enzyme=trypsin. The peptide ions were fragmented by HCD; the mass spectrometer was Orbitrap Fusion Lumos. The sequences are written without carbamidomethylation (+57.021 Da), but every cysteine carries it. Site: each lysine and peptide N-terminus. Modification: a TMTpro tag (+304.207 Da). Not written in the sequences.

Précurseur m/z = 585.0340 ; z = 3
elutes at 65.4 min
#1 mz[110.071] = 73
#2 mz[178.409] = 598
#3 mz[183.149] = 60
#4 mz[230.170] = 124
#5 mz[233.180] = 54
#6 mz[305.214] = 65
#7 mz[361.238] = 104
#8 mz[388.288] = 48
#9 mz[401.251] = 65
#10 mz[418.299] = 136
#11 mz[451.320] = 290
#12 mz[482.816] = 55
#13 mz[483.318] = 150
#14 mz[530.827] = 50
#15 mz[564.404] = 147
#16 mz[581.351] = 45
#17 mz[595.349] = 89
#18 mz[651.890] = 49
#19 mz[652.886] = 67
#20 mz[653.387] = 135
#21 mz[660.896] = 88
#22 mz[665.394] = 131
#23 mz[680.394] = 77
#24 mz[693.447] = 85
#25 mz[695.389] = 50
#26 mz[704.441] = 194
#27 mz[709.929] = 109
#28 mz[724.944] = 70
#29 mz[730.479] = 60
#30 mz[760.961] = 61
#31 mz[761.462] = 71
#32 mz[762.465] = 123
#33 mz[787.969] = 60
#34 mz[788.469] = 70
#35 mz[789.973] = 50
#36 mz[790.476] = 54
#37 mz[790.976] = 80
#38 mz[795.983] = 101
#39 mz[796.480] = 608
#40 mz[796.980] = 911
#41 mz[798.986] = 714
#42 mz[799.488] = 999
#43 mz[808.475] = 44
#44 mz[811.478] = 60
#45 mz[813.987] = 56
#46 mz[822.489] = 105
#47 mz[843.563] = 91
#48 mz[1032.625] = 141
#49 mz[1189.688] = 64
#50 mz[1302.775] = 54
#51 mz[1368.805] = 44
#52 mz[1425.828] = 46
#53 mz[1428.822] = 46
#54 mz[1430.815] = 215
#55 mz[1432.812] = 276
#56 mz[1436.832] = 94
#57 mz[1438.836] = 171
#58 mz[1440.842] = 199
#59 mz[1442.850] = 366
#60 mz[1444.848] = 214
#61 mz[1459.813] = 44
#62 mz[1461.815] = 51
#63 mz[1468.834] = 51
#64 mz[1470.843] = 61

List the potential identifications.
1. LFRPIEELK, 99%

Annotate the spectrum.
305.214,whole tag
361.238,b3^2
401.251,b4-NH3^2
418.299,b1
451.320,y1
530.827,b6^2
564.404,y2
595.349,b7^2
651.890,b8^2
693.447,y3
704.441,b3-NH3
822.489,y4
1032.625,y6
1189.688,b7
1302.775,b8